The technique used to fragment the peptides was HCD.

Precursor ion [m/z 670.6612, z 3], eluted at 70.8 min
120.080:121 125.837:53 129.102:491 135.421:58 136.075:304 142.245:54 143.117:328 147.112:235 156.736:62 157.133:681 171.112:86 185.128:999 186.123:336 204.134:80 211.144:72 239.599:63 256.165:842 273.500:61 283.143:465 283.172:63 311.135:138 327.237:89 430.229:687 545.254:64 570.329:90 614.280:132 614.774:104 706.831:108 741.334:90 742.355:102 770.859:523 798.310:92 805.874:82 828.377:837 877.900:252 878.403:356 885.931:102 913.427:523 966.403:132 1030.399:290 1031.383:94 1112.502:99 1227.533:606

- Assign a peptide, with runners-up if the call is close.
  ALAVDGAGKPGAEEAQDPEGK, near certain, 99%

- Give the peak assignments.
  147.11 (y1), 204.13 (y2), 430.23 (y4), 545.25 (y5), 1227.53 (y12), 614.28 (y12^2), 706.83 (y14^2), 742.36 (y15^2), 770.86 (y16^2), 828.38 (y17^2), 877.90 (y18^2), 913.43 (y19^2), 185.13 (b2), 256.17 (b3), 129.10 (y1-18), 186.12 (y2-18), 1112.50 (y11-18), 157.13 (a2), 143.12 (int AV-28), 171.11 (int AV), 878.40 (y18^2+i)

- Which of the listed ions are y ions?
  y1, y2, y4, y5, y12, y14, y15, y16, y17, y18 and y19.

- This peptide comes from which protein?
  Chromogranin-A (CHGA, P10645), residues 274 to 294.

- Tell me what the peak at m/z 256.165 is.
  Ion: b3. m/z: 256.165. Corresponds to the first 3 residues (ALA), charge 1+.

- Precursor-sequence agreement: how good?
  The computed m/z is 670.6640; the error is therefore -4.2 ppm.